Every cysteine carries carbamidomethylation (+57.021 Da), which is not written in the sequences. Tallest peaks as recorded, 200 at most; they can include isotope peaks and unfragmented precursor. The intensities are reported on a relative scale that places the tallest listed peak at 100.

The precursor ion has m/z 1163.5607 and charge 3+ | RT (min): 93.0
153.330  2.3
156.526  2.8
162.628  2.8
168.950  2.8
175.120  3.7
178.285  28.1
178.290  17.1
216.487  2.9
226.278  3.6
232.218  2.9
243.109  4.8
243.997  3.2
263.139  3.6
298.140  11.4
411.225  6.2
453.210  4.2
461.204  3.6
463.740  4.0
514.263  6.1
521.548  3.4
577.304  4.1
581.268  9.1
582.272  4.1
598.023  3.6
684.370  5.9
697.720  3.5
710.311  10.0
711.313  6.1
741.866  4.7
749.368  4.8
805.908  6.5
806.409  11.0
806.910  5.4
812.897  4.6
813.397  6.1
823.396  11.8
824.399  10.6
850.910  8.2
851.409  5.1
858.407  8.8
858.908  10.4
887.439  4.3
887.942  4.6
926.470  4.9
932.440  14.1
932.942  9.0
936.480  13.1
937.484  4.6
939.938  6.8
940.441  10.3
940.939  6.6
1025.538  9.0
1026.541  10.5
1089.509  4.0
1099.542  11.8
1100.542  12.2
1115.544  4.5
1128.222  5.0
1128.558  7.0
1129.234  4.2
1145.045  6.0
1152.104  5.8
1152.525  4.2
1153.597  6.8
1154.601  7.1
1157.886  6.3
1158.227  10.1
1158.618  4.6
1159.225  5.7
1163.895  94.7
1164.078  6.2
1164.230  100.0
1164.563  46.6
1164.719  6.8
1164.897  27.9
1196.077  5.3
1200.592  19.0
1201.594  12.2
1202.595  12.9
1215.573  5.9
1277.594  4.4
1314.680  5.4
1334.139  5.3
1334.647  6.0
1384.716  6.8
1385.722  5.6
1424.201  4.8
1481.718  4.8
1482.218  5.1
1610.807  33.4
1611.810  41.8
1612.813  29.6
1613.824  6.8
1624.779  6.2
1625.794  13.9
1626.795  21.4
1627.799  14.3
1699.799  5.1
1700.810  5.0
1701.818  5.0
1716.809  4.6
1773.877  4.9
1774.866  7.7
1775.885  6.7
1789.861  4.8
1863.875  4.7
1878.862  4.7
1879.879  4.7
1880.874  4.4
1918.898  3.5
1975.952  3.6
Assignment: not identified
Precursor neutral mass: 3487.660 Da

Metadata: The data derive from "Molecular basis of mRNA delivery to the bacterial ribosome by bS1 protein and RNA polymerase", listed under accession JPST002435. The sample derives from Escherichia coli. Experimental condition: fraction: peptide SEC fraction 7. The peptides result from digestion with trypsin. MS2 spectra: HCD, acquired on Orbitrap Fusion Lumos.